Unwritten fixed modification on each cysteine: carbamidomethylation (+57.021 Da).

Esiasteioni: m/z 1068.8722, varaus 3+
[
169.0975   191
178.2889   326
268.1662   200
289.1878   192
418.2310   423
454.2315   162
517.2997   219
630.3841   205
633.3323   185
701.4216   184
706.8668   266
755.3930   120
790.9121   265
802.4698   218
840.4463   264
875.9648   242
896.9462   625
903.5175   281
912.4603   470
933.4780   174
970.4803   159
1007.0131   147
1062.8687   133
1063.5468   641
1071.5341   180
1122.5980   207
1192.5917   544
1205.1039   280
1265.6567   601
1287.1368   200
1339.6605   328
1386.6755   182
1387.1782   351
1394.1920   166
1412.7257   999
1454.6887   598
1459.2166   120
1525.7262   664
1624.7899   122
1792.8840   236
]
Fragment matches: 1412.7257: b13, 1525.7262: y14, 1063.5468: y10, 896.9462: y17²⁺, 1265.6567: b12, 1454.6887: y13, 1192.5917: y11, 912.4603: b9, 418.2310: y4, 1339.6605: y12, 903.5175: y9, 706.8668: b13²⁺, 790.9121: b15²⁺, 840.4463: b16²⁺, 875.9648: b17²⁺, 1792.8840: y17, 517.2997: y5, 802.4698: y8, 1122.5980: b11, 630.3841: y6, 268.1662: PAV internal, 289.1878: y3, 169.0975: AP internal, 633.3323: b12²⁺, 701.4216: y7, 1071.5341: b20²⁺, 933.4780: b18²⁺, 1394.1920: b26²⁺, 454.2315: PAVAD internal, 970.4803: y18²⁺, 1007.0131: b19²⁺, 1062.8687: prec-H2O³⁺, 1624.7899: y15, 755.3930: b14²⁺
Best hit: LDGASLHFAPLE(+14.02)FPAVADFECTTALVEAAK
How sure: 90%
Mods: methylation on E12
Elemental formula: C146H222N34O45S
Calculated mass: 3203.5849 Da
Backbone bonds with an ion: 18 of 29
From protein: Uridine phosphorylase (udp, P12758)
Residues: 116-145
Organism: Escherichia coli
Order taken from the database: L1-A9, P10-L11, A28-K30

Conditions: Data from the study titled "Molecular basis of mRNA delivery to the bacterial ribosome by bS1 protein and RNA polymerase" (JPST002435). Organism: Escherichia coli. Proteolysis was carried out with trypsin. Fragment spectra were generated by HCD and measured on Orbitrap Fusion Lumos.